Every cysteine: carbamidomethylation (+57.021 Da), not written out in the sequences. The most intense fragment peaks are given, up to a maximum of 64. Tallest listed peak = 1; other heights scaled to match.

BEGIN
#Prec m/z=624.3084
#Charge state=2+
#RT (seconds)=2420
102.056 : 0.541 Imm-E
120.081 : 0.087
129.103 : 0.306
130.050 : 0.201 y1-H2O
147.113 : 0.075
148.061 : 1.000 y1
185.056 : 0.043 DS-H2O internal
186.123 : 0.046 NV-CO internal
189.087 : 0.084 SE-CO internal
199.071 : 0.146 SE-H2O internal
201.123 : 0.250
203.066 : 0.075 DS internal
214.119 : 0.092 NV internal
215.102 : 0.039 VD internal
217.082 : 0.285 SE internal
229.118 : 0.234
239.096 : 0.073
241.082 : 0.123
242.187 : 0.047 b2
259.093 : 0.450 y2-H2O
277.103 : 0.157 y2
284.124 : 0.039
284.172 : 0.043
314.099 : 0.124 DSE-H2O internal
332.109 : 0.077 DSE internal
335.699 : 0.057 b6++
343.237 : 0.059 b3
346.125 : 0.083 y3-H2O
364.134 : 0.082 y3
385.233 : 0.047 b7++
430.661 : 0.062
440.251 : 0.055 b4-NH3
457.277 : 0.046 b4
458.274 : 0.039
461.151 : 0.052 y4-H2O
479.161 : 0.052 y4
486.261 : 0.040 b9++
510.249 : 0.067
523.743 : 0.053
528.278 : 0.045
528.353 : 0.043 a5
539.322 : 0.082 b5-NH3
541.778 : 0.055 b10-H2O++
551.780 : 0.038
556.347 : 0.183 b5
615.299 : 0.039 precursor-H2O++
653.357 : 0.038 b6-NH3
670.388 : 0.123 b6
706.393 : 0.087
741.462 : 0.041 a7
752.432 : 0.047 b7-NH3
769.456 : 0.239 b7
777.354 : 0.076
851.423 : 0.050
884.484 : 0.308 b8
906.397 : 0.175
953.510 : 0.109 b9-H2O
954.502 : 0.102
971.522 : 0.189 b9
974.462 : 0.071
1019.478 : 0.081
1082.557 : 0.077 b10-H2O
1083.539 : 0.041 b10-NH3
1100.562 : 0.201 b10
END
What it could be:
1. KLTNVNVDSEE [almost certain]
PTMs: none | Calculated monoisotopic mass: 1246.6041 Da | Mass error: -1.5 ppm | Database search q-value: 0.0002

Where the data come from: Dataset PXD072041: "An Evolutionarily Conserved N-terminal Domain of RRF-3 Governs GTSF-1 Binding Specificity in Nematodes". The study's record names Caenorhabditis briggsae and Pristionchus pacificus. Conditions of this sample: material: whole animals (gravid adults); genotype: wild type; treatment: IgG control (rabbit IgG); time: adult; extract: immunoprecipitation. Enzymatic digestion was performed using trypsin. Run on Q Exactive Plus, fragmented with HCD.